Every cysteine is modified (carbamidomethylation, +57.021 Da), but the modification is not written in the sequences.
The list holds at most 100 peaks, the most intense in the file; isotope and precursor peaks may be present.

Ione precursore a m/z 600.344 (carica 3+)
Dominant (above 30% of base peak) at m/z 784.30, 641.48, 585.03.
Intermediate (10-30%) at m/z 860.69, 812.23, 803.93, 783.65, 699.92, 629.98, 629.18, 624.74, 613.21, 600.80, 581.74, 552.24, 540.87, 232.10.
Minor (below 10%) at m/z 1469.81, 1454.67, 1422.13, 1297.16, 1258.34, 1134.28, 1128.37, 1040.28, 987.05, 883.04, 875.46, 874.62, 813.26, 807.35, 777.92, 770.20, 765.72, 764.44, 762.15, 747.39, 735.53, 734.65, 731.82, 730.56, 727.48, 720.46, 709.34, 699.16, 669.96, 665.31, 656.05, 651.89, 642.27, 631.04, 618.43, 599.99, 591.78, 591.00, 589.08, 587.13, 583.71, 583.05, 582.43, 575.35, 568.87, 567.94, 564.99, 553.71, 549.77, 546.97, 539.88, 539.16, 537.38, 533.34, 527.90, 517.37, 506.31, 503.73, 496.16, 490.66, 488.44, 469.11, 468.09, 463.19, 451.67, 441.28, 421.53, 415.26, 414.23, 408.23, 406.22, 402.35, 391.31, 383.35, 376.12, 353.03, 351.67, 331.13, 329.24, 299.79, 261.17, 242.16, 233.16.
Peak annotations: [(232.10, "y2 +GR"), (331.13, "y3 +V"), (1134.28, "y10"), (624.74, "y11 2+ +I"), (552.24, "b6"), (665.31, "b7 +I"), (812.23, "b8 +F"), (463.19, "b9 2+ +I"), (585.03, "b11 2+ +DE"), (641.48, "b12 2+ +I"), (699.16, "b13 2+ +D"), (784.30, "b15 2+ +AV"), (613.21, "y6-NH3"), (803.93, "b16-H2O 2+"), (813.26, "b8 M+1")]
Best candidate: KAAPAIIFIDEIDAVGR
Reliability: 0.99
Monoisotopic mass: 1797.9989 Da
Backbone bonds with an ion: 9 of 16
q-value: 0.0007
Taxon: Trichococcus patagoniensis
Measured neutral mass: 1798.010 Da
Residues whose order the peaks leave open: K1-I6, D10-E11, G16-R17

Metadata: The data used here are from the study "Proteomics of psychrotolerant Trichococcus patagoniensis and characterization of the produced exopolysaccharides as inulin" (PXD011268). Sample: Trichococcus patagoniensis. The sample: strain: DSM 18806T; material: cells; treatment: growth at 0 °C; extract: French press lysate, in-gel tryptic digest; fraction: gel slice b. The peptides result from digestion with trypsin. Recorded with CID fragmentation (instrument: LTQ Orbitrap). Fragment tolerance: 0.5 m/z.